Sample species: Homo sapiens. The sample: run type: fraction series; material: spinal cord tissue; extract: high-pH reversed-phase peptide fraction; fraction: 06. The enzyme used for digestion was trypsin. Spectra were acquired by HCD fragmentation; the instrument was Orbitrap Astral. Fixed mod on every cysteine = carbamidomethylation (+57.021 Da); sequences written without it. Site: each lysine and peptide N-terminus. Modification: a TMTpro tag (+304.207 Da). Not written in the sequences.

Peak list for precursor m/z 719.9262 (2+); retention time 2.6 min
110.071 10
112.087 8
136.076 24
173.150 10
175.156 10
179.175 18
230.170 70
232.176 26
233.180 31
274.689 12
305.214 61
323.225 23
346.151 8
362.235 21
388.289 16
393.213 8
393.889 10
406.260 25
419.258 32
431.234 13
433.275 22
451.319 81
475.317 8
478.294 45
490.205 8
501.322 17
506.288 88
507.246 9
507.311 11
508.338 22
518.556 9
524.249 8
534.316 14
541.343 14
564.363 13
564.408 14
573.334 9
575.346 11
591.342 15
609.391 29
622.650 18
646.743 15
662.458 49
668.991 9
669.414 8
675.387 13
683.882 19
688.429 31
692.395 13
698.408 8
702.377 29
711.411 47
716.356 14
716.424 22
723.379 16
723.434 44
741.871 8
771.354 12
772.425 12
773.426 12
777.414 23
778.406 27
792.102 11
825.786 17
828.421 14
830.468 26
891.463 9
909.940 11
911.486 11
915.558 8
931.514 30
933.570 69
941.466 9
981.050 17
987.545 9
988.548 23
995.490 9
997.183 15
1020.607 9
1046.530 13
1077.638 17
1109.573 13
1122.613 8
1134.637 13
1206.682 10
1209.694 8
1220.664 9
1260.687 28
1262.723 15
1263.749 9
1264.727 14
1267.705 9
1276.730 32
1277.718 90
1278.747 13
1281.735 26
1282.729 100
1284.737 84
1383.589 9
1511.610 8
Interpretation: GGSPLNTGK (confident)
Calculated mass: 1437.8437 Da; Error: -4.0 ppm; Matched intensity: 33%; Bond coverage: 7 of 8; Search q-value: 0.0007; Species: Homo sapiens
Peak annotations: 305.214 -> intact tag, 362.235 -> b1, 419.258 -> b2, 451.319 -> y1, 478.294 -> a3, 506.288 -> b3, 508.338 -> y2, 609.391 -> y3, 688.429 -> a5, 698.408 -> b5-H2O, 711.411 -> precursor-NH3²⁺, 716.424 -> b5, 723.434 -> y4, 830.468 -> b6, 915.558 -> y6-H2O, 931.514 -> b7, 933.570 -> y6, 988.548 -> b8, 1020.607 -> y7, 1077.638 -> y8